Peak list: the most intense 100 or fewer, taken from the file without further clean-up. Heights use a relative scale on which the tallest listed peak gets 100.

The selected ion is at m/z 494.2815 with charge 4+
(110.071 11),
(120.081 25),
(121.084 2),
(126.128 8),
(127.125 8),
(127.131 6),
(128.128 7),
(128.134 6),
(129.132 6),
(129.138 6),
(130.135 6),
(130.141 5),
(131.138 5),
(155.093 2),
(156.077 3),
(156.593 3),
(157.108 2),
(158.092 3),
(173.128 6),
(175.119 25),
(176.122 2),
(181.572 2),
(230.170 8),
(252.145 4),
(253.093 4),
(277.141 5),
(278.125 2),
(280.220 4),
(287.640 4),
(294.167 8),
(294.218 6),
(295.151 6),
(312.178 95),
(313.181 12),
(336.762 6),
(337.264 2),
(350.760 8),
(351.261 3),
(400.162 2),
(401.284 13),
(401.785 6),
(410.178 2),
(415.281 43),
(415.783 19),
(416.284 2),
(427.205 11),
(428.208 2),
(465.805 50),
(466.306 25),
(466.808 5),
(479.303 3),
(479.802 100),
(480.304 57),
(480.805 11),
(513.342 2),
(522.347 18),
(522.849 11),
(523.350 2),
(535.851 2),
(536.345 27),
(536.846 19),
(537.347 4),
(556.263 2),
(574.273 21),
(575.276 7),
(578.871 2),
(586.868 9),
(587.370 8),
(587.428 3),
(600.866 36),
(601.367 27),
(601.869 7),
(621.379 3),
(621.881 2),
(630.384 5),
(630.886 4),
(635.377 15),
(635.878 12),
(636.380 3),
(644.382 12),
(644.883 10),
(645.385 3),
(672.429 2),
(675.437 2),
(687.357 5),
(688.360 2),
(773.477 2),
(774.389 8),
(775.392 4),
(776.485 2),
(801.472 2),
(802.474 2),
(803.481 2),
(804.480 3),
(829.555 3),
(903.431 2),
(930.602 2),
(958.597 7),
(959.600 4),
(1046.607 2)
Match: (tmt)-K(tmt)LEEIESLFDHR (confidence 0.99)
Mods: a TMT 6/10/11-plex tag on the N-terminus and a TMT 6/10/11-plex tag on K1
Elemental formula: C83[13C]8H146N20[15N]2O26
Mass error: -0.9 ppm
Matched intensity: 78%
Bond coverage: 11 of 11
Protein: Proton myo-inositol cotransporter (Slc2a13, Q3UHK1)
Position in protein: 590-601
Protein's organism: Mus musculus
Order not shown by the fragments: none
What each peak is:
110.071	immonium H
120.081	immonium F
121.084	immonium F+i
126.128	reporter ion
127.125	reporter ion
127.131	reporter ion
128.128	reporter ion
128.134	reporter ion
129.132	reporter ion
129.138	reporter ion
130.135	reporter ion
130.141	reporter ion
131.138	reporter ion
156.593	y2^2
157.108	y1-H2O
158.092	y1-NH3
175.119	y1
176.122	y1+i
230.170	intact tag
253.093	internal DH
287.640	y4^2
294.167	y2-H2O
294.218	b1^2
295.151	y2-NH3
312.178	y2
313.181	y2+i
350.760	b2^2
351.261	b2^2+i
400.162	internal FDH
410.178	y3-NH3
415.281	b3^2
415.783	b3^2+i
416.284	b3^2+2i
427.205	y3
428.208	y3+i
479.802	b4^2
480.304	b4^2+i
480.805	b4^2+2i
536.345	b5^2
536.846	b5^2+i
537.347	b5^2+2i
556.263	y4-H2O
574.273	y4
575.276	y4+i
587.428	b1
600.866	b6^2
601.367	b6^2+i
601.869	b6^2+2i
635.377	b7-H2O^2
635.878	b7-H2O^2+i
636.380	b7-H2O^2+2i
644.382	b7^2
644.883	b7^2+i
645.385	b7^2+2i
687.357	y5
688.360	y5+i
774.389	y6
775.392	y6+i
829.555	b3
903.431	y7
930.602	a4
958.597	b4
959.600	b4+i

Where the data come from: Sample source (organism): Mus musculus. Sample details: strain: C57BL/6J background; material: hippocampus; time: postnatal day 20; extract: total proteome (phospho-enrichment flow-through), high-pH reversed-phase fraction; tmt mix: 5 control and 5 Ndr1/2 double knockout hippocampi; fraction: high-pH fraction 4. Digested with trypsin. For these measurements the instrument was Orbitrap Eclipse and fragmentation was done by HCD.